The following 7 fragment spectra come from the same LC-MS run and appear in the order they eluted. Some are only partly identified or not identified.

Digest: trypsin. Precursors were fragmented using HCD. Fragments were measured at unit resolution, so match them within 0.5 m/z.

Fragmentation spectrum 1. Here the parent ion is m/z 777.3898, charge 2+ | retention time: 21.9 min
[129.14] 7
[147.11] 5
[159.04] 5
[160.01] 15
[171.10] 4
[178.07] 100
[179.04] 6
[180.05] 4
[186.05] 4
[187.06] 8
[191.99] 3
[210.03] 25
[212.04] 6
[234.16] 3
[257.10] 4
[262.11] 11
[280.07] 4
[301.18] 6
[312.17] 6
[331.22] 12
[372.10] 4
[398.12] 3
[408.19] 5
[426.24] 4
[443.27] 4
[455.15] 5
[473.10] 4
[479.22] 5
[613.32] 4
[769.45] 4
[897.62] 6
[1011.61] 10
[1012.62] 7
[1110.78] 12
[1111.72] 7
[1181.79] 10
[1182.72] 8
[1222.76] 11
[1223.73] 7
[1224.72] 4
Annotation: [(147.11, "y1 +K"), (234.16, "y2 +S"), (331.22, "y3 +P"), (613.32, "y6 +PAN"), (769.45, "y7 +R"), (897.62, "y8 +Q"), (1182.72, "y11 +AVN[+0.9840]"), (187.06, "b2 +GE"), (301.18, "b3 +N"), (372.10, "b4 +A"), (443.27, "b5 +A"), (129.14, "y1-H2O"), (426.24, "b5-NH3"), (159.04, "a2")]
ID: GENAAVN[+0.9840]QRPANPSK [fair] or GENAAVNQ[+0.9840]RPANPSK [speculative] or GENAAVNQRPANPSK isolated at M+1 [speculative]

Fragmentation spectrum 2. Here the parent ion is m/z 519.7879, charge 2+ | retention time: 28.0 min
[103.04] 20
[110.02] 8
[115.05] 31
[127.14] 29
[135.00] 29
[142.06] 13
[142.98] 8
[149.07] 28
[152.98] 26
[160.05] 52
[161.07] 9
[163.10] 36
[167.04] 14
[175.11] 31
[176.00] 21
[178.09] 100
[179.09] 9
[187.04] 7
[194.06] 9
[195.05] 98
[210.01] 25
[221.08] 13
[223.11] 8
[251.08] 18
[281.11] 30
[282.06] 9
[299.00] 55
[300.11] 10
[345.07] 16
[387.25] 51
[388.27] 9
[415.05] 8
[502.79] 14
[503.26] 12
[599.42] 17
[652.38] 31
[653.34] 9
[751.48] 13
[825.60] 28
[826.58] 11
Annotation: [(175.11, "y1 +R"), (387.25, "y3 +VL"), (599.42, "y5 +PD"), (825.60, "y7 +PE"), (652.38, "b5"), (751.48, "b6 +V"), (388.27, "y3 isotope"), (653.34, "b5 isotope"), (826.58, "y7 isotope")]
ID: [+57.0215]-RPEPDVLR [speculative]

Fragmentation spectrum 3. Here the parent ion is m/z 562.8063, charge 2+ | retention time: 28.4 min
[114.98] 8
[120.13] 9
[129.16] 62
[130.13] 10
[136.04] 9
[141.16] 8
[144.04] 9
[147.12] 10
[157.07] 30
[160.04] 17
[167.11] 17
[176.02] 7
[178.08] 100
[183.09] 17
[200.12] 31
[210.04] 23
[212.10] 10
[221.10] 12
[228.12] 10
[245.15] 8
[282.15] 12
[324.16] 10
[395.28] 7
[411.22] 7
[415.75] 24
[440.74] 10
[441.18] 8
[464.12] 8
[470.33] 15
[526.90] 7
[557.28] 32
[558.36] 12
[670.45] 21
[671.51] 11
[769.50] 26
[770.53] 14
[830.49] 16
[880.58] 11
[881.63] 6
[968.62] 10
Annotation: [(147.12, "y1 +K"), (470.33, "y3 +H[+57.0215]E"), (557.28, "y4 +S"), (670.45, "y5 +I"), (769.50, "y6 +V"), (968.62, "y8 +AQ"), (157.07, "b2 +GV"), (228.12, "b3 +A"), (880.58, "y7-NH3"), (210.04, "b3-H2O"), (129.16, "a2"), (200.12, "a3"), (558.36, "y4 isotope"), (671.51, "y5 isotope"), (770.53, "y6 isotope"), (881.63, "y7-NH3 isotope")]
ID: GVAQVISH[+57.0215]EK [tentative] or GVAQVISHE[+57.0215]K [speculative]
The doubt is over which residue is modified.

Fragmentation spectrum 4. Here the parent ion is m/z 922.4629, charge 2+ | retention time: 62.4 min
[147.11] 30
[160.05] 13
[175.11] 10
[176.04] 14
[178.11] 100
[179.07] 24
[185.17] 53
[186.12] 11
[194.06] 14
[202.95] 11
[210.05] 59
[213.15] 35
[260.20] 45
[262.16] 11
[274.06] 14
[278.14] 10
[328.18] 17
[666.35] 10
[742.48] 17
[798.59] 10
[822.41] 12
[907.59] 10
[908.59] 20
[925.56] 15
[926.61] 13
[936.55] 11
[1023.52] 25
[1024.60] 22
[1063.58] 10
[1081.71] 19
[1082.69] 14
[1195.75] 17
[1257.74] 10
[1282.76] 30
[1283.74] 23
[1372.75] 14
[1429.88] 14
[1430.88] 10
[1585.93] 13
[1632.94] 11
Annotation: [(147.11, "y1 +K"), (260.20, "y2 +L"), (925.56, "y7"), (1081.71, "y9 +GV"), (1195.75, "y10 +N"), (1282.76, "y11 +S"), (1429.88, "y12 +F"), (213.15, "b2 +VL"), (328.18, "b3 +D"), (907.59, "y7-H2O"), (908.59, "y7-NH3"), (1063.58, "y9-H2O"), (185.17, "a2"), (1082.69, "y9 isotope"), (1283.74, "y11 isotope"), (1430.88, "y12 isotope")]
ID: VLDSFSNGVQH[+57.0215]LDDLK [tentative] or VLDSFSNGVQHLD[+57.0215]DLK [speculative] or VLDSFSNGVQHLDD[+57.0215]LK [speculative]
The doubt is over which residue is modified.

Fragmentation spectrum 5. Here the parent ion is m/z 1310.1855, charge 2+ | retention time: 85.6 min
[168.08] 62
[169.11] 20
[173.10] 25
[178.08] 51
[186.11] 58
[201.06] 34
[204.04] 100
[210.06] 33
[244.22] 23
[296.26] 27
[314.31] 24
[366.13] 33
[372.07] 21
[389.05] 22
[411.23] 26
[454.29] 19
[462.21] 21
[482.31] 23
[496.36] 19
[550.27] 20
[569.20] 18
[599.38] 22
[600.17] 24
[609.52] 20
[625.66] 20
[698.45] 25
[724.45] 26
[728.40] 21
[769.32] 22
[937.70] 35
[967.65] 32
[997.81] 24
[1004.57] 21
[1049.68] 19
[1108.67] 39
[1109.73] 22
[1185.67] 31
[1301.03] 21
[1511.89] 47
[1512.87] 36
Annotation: [(462.21, "y4"), (769.32, "y7 +VHA"), (937.70, "y9 +PA"), (1185.67, "y11 +FT"), (1511.89, "y14 +PND"), (201.06, "b2 +SL"), (314.31, "b3 +L"), (698.45, "b7"), (1108.67, "b10 +C[+57.0215]HL"), (244.22, "y2-H2O"), (296.26, "b3-H2O"), (496.36, "b5-H2O"), (609.52, "b6-H2O"), (173.10, "a2"), (599.38, "a6"), (967.65, "a9"), (1109.73, "b10 isotope"), (1512.87, "y14 isotope")]
ID: SLLVTLAC[+57.0215]HLPNDFTPAVHASLDK [good]

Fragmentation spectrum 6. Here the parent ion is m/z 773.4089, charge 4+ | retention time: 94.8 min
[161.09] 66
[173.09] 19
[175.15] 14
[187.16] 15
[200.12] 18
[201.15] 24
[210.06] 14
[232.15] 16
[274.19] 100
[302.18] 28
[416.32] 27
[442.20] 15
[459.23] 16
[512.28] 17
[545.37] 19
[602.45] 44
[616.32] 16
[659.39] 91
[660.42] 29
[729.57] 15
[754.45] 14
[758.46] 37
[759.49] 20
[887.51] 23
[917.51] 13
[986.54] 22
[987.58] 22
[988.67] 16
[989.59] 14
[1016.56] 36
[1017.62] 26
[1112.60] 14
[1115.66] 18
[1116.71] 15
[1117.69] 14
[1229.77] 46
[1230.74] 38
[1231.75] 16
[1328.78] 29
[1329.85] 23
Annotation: [(175.15, "y1 +R"), (232.15, "y2 +G"), (173.09, "y3 2+ +L"), (416.32, "y4 +A"), (545.37, "y5 +E"), (602.45, "y6 +G"), (659.39, "y7 +G"), (758.46, "y8 +V"), (887.51, "y9 +E"), (1016.56, "y10 +E"), (1115.66, "y11 +V"), (1229.77, "y12 +N"), (1328.78, "y13 +V"), (302.18, "b2 +[+57.0215]-ML"), (917.51, "b8"), (459.23, "b8 2+"), (442.20, "b4-H2O"), (986.54, "b9-H2O"), (161.09, "a1"), (274.19, "a2"), (660.42, "y7 isotope"), (759.49, "y8 isotope"), (1017.62, "y10 isotope"), (1116.71, "y11 isotope"), (1230.74, "y12 isotope"), (1329.85, "y13 isotope")]
ID: [+57.0215]-MLSAEEKASVLSLFAKVNVEEVGGEALGR [tentative] or M[+57.0215]LSAEEKASVLSLFAKVNVEEVGGEALGR [speculative]
The doubt is over which residue is modified.

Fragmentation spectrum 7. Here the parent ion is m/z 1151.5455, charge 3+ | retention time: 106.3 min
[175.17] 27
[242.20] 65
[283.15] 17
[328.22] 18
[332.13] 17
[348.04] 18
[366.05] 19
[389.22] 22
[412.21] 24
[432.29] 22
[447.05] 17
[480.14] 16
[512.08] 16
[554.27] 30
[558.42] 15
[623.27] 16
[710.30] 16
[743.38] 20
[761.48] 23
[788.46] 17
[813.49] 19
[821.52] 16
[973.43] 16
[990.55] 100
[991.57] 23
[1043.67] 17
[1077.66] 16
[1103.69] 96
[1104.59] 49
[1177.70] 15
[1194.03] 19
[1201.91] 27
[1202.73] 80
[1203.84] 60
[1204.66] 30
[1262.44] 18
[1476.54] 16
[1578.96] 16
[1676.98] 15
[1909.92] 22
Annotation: [(175.17, "y1 +R"), (432.29, "y3 +QE"), (761.48, "y6 +ETV"), (990.55, "y8 +ND"), (1202.73, "y10 +VL"), (242.20, "b2 +[+43.0058]-VV"), (389.22, "b3 +F"), (743.38, "y6-H2O"), (973.43, "y8-NH3"), (1103.69, "y9 or y19 2+"), (991.57, "y8 isotope")]
ID: [+43.0058]-VVFTDC[+57.0215]PGQEAALLTDDDFIVLNDETVQER [speculative]